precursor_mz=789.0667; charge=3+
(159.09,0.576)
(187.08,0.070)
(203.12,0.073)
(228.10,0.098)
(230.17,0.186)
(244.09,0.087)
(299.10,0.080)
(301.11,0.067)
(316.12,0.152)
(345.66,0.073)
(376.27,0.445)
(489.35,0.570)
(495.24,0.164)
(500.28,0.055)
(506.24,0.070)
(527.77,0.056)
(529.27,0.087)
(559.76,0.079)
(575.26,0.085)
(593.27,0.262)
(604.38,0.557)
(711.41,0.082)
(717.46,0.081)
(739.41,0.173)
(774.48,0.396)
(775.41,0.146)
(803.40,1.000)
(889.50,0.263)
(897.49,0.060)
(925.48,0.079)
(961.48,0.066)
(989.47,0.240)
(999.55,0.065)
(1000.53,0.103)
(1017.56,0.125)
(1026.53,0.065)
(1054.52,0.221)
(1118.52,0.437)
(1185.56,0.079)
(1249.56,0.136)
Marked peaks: 376.27 y1, 489.35 y2, 604.38 y3, 717.46 y4, 774.48 y5, 889.50 y6, 1017.56 y7, 506.24 b2, 593.27 b3, 803.40 b5, 989.47 b6, 1118.52 b7, 1249.56 b8, 999.55 y7-H2O, 1000.53 y7-NH3, 500.28 y7-H2O++, 529.27 b3-CH4SO, 575.26 b3-H2O, 739.41 b5-CH4SO, 925.48 b6-CH4SO, 1054.52 b7-CH4SO, 1185.56 b8-CH4SO, 775.41 a5, 961.48 a6, 244.09 internal QD, 301.11 internal QDG, 316.12 internal WE, 159.09 W immonium, 230.17 cleaved tag
Possible peptides:
1. [+229.1629]-EM[+15.9949]SPLWEMVQDGIDLK[+229.1629] [confident]
Mods: a TMT 6/10/11-plex tag on the N-terminus, oxidation on M2 and a TMT 6/10/11-plex tag on K16 | Molecular formula: C99[13C]8H171N21[15N]2O32S2 | Monoisotopic mass: 2364.2111 Da | Share of listed intensity explained: 88% | Backbone bonds with an ion: 13 of 15 | Source protein: Cysteine desulfurase (Nfs1, Q9Z1J3) | Organism: Mus musculus | Observed mass: 2364.178 Da | Residues the ladder does not order: E1-M2, P4-L5

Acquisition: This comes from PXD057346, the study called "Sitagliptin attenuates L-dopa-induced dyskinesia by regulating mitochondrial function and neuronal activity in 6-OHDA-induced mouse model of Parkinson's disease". Source organism: Mus musculus. The sample: run type: fraction series; material: striatum; mixed conditions: vehicle + L-dopa and sitagliptin + L-dopa; fraction: fraction 03. The digesting enzyme was trypsin. Precursors were fragmented using HCD; instrument: Orbitrap Exploris 240.